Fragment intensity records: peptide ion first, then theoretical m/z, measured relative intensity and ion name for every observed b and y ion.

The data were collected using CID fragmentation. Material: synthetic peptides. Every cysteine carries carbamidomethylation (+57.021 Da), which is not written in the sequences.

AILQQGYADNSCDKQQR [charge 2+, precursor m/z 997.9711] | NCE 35
298.2125 1 b3
303.1775 4 y2
426.2711 3 b4
431.2361 12 y3
518.2355 6 y8^2
554.3297 5 b5
559.3311 54 y4
611.3511 5 b6
674.3580 8 y5
721.3099 5 y12^2
774.4145 9 b7
785.3392 8 y13^2
834.3887 11 y6
845.4516 7 b8
846.8859 3 b15^2
849.3685 10 y14^2
905.9105 67 y15^2
910.9152 1 b16^2
921.4207 21 y7
960.4785 23 b9
962.4525 6 y16^2
1035.4636 100 y8
1074.5215 4 b10
1150.4906 41 y9
1161.5535 4 b11
1221.5277 53 y10
1321.5841 1 b12
1384.5909 18 y11
1436.6111 15 b13
1441.6124 52 y12
1564.7061 3 b14
1569.6710 10 y13
1692.7646 4 b15
1697.7296 3 y14
1820.8232 4 b16

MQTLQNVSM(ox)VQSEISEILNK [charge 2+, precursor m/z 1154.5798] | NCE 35
361.1540 3 b3
374.2398 13 y3
474.2381 4 b4
487.3239 16 y4
602.2966 7 b5
616.3665 7 y5
703.3985 42 y6
716.3396 5 b6
815.4080 21 b7
816.4825 27 y7
853.9351 1 y15^2
902.4400 7 b8
917.9644 5 y16^2
945.5251 12 y8
974.5064 8 y17^2
1032.5571 41 y9
1049.4755 11 b9
1089.0596 3 y19^2
1160.6157 5 y10
1259.6842 34 y11
1276.6024 15 b11
1363.6344 5 b12
1406.7196 17 y12
1492.6770 7 b13
1493.7516 100 y13
1592.8199 15 y14
1605.7611 16 b14
1692.7931 3 b15
1706.8629 25 y15
1821.8357 8 b16
1834.9215 6 y16
1934.9198 10 b17

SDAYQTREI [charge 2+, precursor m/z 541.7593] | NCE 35
203.0663 16 b2
261.1445 9 y2
274.1034 34 b3
323.6796 1 y5^2
405.2112 5 y6^2
411.6907 5 b7^2
417.2456 32 y3
437.1667 34 b4
440.7298 25 y7^2
476.2120 83 b8^2
498.2433 3 y8^2
518.2933 100 y4
565.2253 23 b5
646.3519 94 y5
666.2729 13 b6
809.4152 34 y6
822.3741 48 b7
880.4523 27 y7
951.4166 34 b8

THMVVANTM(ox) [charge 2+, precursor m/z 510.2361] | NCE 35
166.0532 22 y1
239.1139 11 b2
267.1009 56 y2
370.1544 6 b3
381.1439 39 y3
452.1810 72 y4
469.2228 44 b4
551.2494 33 y5
568.2912 100 b5
639.3283 61 b6
753.3712 67 b7
854.4189 56 b8

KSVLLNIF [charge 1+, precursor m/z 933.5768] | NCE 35
428.2867 5 b4
506.2973 1 y4
541.3708 23 b5
619.3813 2 y5
655.4138 10 b6
718.4498 1 y6
768.4978 100 b7
805.4818 1 y7

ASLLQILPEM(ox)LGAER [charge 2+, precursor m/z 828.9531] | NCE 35
385.2445 3 b4
432.2201 3 y4
459.7211 1 y8^2
513.3031 4 b5
545.3042 2 y5
626.3872 18 b6
636.8345 3 y11^2
692.3396 2 y6
693.3765 4 y12^2
739.4713 37 b7
749.9185 2 y13^2
793.4346 1 y14^2
918.4349 100 y8
1031.5190 44 y9
1112.6021 1 b10
1144.6030 14 y10
1225.6860 2 b11
1272.6616 6 y11
1282.7075 1 b12
1482.7872 1 b14